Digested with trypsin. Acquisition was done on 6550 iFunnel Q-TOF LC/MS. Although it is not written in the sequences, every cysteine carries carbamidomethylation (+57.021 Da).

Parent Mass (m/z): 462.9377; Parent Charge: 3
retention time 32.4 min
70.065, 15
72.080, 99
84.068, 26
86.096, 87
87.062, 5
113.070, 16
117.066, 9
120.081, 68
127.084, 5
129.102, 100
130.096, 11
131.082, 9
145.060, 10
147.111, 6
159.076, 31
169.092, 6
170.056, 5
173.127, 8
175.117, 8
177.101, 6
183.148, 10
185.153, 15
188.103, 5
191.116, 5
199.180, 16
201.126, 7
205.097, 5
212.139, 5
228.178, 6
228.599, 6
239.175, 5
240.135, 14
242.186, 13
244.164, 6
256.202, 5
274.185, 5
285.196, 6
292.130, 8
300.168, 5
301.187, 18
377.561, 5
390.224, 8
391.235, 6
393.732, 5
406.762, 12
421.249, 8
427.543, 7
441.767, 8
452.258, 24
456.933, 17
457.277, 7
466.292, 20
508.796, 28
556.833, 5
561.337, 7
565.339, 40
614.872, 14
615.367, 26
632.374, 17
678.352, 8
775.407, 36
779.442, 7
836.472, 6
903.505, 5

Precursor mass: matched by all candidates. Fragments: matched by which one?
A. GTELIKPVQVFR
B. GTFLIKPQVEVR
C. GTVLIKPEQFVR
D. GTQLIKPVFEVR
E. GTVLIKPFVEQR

It is C, GTVLIKPEQFVR.

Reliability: near certain
Peaks accounted for:
mz,ion
175.117,y(1)
274.185,y(2)
421.249,y(3)
678.352,y(5)
775.407,y(6)
903.505,y(7)
452.258,y(7)++
508.796,y(8)++
565.339,y(9)++
614.872,y(10)++
159.076,b(2)
556.833,y(9)-NH3++
240.135,b(3)-H2O
131.082,a(2)
456.933,precursor-H2O+++
242.186,int(IK)
70.065,imm(P)
72.080,imm(V)
86.096,imm(L/I)
120.081,imm(F)
Probable second peptide in the scan: SGFAFIGPK, 2+, precursor 462.25. Ions: b(2) 145.060, y(1) 147.111, y(2) 244.164, b(3) 292.130, y(3) 301.187, y(5) 561.337, y(6) 632.374, y(7) 779.442